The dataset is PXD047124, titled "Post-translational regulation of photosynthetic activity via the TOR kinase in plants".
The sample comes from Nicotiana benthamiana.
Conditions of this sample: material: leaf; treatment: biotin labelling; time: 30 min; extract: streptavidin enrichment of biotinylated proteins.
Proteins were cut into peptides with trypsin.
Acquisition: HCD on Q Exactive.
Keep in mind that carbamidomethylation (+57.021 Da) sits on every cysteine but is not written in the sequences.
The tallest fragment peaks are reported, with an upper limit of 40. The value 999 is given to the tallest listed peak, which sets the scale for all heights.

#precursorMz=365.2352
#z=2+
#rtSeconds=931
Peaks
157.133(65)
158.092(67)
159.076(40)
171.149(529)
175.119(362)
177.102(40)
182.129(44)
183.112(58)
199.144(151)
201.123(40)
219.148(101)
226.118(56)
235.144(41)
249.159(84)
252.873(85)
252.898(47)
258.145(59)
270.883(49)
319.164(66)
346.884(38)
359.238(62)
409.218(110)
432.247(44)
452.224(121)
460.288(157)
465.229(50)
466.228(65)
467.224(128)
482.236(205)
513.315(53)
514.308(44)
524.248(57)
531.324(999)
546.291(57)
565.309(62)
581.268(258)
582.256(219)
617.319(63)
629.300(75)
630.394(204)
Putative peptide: VVATALR
Conf.: confident, 99%
Lower-ranked matches: n/a
PTMs: none; Molecular formula: C32H60N10O9; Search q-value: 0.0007; Precursor neutral mass: 728.456 Da
Peak assignments: y1-17 158.092, a2 171.149, y1 175.119, b2 199.144, y3 359.238, y4 460.288, y5-18 513.315, y5 531.324, y6 630.394